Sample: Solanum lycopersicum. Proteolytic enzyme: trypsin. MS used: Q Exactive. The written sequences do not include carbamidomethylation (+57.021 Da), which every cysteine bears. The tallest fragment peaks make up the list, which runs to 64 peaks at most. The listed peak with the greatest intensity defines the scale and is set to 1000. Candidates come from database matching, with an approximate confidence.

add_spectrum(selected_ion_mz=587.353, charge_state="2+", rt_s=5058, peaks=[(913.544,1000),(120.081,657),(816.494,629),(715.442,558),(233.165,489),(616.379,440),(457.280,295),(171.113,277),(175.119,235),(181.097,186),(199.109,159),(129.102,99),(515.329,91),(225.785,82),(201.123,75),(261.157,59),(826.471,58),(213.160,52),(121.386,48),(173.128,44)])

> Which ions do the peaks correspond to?
120.081 → imm F
171.113 → int(PT-CO)
173.128 → int(TV-CO)
175.119 → y1
181.097 → int(PT-H2O)
199.109 → int(PT)
201.123 → int(TV)
233.165 → a2
261.157 → b2
457.280 → y8++
515.329 → y4
616.379 → y5
715.442 → y6
816.494 → y7
913.544 → y8

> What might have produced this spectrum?
FIPTVTNLLR (99%)

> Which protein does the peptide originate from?
GB1/RHD3-type G domain-containing protein (A0A3Q7J9I3), residues 683 to 692.

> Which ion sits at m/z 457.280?
m/z 457.280 is identified as y8++, representing the last 8 residues (PTVTNLLR), charge 2+.